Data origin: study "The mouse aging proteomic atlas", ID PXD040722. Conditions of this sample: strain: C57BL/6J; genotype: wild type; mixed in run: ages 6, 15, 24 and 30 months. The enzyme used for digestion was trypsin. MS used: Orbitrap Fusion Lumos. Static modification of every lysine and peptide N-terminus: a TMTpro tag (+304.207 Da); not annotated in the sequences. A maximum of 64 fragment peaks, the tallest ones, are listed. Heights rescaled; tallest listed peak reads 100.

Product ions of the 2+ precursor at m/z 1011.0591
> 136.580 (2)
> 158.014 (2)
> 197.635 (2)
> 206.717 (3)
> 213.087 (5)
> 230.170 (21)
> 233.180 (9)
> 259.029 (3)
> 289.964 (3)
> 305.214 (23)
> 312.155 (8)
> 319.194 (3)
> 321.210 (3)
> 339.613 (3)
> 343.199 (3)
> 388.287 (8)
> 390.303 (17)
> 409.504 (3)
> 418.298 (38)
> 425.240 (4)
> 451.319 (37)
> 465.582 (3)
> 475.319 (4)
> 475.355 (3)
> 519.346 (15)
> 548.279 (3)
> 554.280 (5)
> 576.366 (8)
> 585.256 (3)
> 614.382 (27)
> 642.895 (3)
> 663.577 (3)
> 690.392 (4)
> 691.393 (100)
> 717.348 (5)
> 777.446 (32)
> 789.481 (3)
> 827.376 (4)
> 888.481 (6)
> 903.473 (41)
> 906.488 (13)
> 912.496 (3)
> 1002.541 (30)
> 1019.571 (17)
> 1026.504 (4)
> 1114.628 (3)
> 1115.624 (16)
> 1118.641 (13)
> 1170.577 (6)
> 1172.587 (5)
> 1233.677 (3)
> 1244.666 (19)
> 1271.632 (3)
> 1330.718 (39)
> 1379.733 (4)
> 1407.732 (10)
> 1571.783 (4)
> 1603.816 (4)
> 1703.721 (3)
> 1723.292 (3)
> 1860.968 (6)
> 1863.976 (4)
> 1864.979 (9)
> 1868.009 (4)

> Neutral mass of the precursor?
2020.104 Da; that is (m/z − 1.00728) times 2.

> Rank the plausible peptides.
LTGDPDVLEYYK
Est. probability: 99%
Competing matches: none close

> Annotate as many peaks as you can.
451.319 [y1], 614.382 [y2], 777.446 [y3], 906.488 [y4], 1019.571 [y5], 1118.641 [y6], 1233.677 [y7], 1330.718 [y8], 1603.816 [y11], 418.298 [b1], 519.346 [b2], 576.366 [b3], 691.393 [b4], 903.473 [b6], 1002.541 [b7], 1115.624 [b8], 1244.666 [b9], 1407.732 [b10], 888.481 [y4-H2O], 390.303 [a1], 1379.733 [a10], 213.087 [internal-DP], 312.155 [internal-PDV], 425.240 [internal-PDVL], 554.280 [internal-PDVLE], 717.348 [internal-PDVLEY], 305.214 [tag ion]

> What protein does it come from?
GRB2-associated-binding protein 1 (Gab1, Q9QYY0), residues 38 to 49.